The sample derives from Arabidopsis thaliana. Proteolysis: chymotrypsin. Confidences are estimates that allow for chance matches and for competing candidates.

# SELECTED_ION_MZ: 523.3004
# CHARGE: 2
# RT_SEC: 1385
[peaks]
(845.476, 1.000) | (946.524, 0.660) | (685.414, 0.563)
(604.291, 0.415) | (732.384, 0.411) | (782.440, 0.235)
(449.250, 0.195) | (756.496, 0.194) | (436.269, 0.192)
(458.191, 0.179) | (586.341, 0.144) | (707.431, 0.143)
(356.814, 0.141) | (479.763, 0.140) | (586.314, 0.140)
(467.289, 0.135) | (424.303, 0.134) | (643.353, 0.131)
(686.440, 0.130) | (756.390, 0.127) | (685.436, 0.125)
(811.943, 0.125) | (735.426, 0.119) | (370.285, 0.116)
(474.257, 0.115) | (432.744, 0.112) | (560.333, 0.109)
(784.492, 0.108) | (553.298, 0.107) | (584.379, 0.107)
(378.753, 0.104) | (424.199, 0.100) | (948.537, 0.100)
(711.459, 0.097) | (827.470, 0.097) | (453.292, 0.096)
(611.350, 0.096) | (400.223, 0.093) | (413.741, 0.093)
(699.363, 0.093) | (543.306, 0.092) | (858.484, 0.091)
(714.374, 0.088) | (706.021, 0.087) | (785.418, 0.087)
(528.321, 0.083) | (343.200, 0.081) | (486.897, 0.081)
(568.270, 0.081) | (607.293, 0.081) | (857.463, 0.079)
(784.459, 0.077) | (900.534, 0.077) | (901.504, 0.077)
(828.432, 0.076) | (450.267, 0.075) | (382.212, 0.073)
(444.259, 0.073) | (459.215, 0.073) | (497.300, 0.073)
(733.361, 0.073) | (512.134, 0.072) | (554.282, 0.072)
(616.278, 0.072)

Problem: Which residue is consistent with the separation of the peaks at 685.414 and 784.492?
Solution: Delta = 99.078; match: valine (V) (residue mass 99.068).

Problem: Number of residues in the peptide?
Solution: It contains 10 residues.

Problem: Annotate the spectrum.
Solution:
internal KDV	343.200
b8²⁺	450.267
y5-H2O	458.191
y6	604.291
b6	685.414
y7-H2O	714.374
y7	732.384
a7	756.496
b7	784.492
y8-H2O	827.470
y8-NH3	828.432
y8	845.476
y9	946.524

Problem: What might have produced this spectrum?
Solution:
- VTIKKDVDGA 99%

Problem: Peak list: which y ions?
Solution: y6, y7, y8 and y9.

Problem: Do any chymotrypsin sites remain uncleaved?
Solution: Missed cleavages: none.

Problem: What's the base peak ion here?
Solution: That peak, m/z 845.476, is y8: the last 8 residues (IKKDVDGA), charge 1+.

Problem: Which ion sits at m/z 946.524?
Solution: m/z 946.524 is due to y9, that is, the last 9 residues (TIKKDVDGA), charge 1+.